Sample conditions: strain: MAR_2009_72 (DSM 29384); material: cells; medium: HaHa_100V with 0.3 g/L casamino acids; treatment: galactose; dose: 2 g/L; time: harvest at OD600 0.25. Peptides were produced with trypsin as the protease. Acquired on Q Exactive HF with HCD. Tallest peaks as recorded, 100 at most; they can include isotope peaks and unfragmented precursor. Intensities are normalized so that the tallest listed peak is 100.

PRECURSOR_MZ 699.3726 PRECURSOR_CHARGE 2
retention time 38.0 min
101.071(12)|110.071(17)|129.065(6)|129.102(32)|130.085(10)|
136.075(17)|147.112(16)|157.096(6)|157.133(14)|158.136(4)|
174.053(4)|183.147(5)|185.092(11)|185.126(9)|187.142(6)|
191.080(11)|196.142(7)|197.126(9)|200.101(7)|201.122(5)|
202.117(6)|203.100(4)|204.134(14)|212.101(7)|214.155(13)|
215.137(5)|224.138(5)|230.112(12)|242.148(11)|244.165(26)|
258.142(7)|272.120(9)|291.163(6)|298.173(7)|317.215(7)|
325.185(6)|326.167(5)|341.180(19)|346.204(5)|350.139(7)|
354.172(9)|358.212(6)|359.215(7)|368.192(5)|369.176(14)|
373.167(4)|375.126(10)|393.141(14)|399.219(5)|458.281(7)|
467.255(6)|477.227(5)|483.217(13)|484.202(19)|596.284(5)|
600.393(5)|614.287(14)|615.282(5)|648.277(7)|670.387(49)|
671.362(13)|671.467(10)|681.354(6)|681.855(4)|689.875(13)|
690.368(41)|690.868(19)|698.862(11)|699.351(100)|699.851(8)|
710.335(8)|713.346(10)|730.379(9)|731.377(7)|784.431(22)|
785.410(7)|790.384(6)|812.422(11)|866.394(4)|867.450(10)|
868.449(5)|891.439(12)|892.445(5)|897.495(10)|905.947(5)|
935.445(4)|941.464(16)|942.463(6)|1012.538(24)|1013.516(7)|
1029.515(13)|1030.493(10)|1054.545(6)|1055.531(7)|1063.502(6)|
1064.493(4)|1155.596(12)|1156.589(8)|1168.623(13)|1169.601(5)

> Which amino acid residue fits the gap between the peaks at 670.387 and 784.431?
Between the peaks lies a gap of 114.044, matching asparagine (N), for which the residue mass is 114.043.

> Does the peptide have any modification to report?
No, none.

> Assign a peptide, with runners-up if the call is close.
{"QTGVDINPGAQIGK": "99%"}

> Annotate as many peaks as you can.
147.112 = y1; 204.134 = y2; 317.215 = y3; 670.387 = y7; 784.431 = y8; 1012.538 = y10; 1168.623 = y12; 230.112 = b2; 129.102 = y1-H2O; 130.085 = y1-NH3; 212.101 = b2-H2O; 368.192 = b4-H2O; 369.176 = b4-NH3; 483.217 = b5-H2O; 484.202 = b5-NH3; 710.335 = b7-H2O; 935.445 = b10-H2O; 1063.502 = b11-H2O; 101.071 = a1; 202.117 = a2; 690.368 = precursor-H2O 2+; 258.142 = int(TGV); 325.185 = int(INP); 690.868 = precursor-H2O 2+ iso1

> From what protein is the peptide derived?
Serine O-acetyltransferase (SAMN05192540_3007, A0A1H4RZG4, Maribacter dokdonensis), residues 147 to 160; number of other genes with the same peptide: 1.

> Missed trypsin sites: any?
No, none.

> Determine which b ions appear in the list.
b2.

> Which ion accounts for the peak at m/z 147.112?
m/z 147.112: y1, the last residue (K), charge 1+.